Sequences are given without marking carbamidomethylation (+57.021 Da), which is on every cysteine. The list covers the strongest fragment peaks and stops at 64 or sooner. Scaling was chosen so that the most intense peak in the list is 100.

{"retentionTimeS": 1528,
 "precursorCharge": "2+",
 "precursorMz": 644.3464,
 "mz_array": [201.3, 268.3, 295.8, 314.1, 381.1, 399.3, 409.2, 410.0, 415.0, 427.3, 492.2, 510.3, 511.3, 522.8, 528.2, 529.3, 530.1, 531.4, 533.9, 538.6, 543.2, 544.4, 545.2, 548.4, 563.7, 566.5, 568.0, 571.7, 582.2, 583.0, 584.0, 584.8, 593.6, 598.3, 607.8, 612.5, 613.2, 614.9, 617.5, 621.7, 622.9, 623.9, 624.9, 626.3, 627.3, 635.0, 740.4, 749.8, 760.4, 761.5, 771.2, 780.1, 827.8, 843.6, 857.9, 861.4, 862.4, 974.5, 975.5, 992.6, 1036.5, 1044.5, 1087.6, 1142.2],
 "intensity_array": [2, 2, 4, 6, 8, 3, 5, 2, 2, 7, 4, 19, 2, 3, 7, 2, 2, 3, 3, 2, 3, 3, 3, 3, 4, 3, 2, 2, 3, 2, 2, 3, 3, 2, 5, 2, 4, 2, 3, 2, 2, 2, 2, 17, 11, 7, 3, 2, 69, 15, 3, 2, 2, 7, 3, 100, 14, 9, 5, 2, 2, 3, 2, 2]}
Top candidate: EALITPDGGSLSK (0.90)
Mods: none
Chemical formula: C55H94N14O21
Calculated mass: 1286.6718 Da
Explained intensity: 65%
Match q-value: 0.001
Source protein: histidine--tRNA ligase (Tb06.4M18.280, Q584V0)
Residues: 25-37
Observed mass: 1286.678 Da
Order not shown by the fragments: E1-A2, P6-D7, G8-K13
Peak assignments: y9 = 861.4; y8 = 760.4; b5-H2O = 510.3; y8 iso1 = 761.5; y9 iso1 = 862.4; y10 = 974.5; b4 = 427.3; b5 = 528.2; b3 = 314.1; b4-H2O = 409.2; y10 iso1 = 975.5; y6 = 548.4; y11^2 = 544.4; a4 = 399.3; b7 = 740.4; y11 = 1087.6; b5 iso1 = 529.3; b5-H2O iso1 = 511.3; b4-H2O iso1 = 410.0; b11-H2O = 1036.5

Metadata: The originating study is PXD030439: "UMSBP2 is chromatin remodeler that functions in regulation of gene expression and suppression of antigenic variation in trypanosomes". Species sampled: Trypanosoma brucei. Sample details: material: cell lysate; treatment: affinity pull-down with TbUMSBP2 bait; extract: high-salt eluate, SDS-PAGE gel band, tryptic digest. Proteolysis: trypsin. Acquired on LTQ Orbitrap with CID. Fragment m/z values are accurate only to about 0.5.